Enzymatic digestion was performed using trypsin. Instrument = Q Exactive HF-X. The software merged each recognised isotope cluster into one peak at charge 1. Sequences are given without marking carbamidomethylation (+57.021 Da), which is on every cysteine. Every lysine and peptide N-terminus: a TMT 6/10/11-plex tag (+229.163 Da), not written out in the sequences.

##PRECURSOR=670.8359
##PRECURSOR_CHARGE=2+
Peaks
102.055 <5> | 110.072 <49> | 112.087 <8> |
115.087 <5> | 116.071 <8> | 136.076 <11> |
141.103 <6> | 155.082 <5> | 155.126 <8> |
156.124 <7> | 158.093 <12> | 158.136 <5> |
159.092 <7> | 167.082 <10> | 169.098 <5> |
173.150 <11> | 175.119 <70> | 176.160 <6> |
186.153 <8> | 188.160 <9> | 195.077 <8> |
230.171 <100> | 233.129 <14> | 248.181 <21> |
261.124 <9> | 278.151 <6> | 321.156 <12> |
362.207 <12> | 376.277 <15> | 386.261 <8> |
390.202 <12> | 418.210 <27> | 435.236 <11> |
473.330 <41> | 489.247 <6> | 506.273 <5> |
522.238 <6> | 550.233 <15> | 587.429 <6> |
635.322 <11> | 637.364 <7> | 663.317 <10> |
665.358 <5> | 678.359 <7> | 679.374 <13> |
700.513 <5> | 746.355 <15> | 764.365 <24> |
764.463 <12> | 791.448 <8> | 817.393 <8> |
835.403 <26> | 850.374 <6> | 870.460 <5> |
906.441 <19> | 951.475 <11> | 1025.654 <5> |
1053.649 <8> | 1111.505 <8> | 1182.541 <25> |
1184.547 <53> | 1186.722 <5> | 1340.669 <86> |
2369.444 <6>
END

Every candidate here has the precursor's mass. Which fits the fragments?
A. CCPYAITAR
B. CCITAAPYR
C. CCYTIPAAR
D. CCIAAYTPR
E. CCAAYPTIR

(B)
Number of matched b and y ions: 5 for A, 12 for B, 5 for C, 7 for D and 5 for E.

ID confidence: 0.99
Peaks accounted for: [(175.119, "y1"), (435.236, "y3"), (506.273, "y4"), (678.359, "y6"), (791.448, "y7"), (951.475, "y8"), (390.202, "b1"), (550.233, "b2"), (663.317, "b3"), (764.365, "b4"), (835.403, "b5"), (906.441, "b6"), (158.093, "y1-NH3"), (321.156, "y2-NH3"), (418.210, "y3-NH3"), (489.247, "y4-NH3"), (746.355, "b4-H2O"), (817.393, "b5-H2O"), (362.207, "a1"), (522.238, "a2"), (635.322, "a3"), (1340.669, "precursor"), (112.087, "imm. R-NH3"), (136.076, "imm. Y"), (230.171, "tag ion")]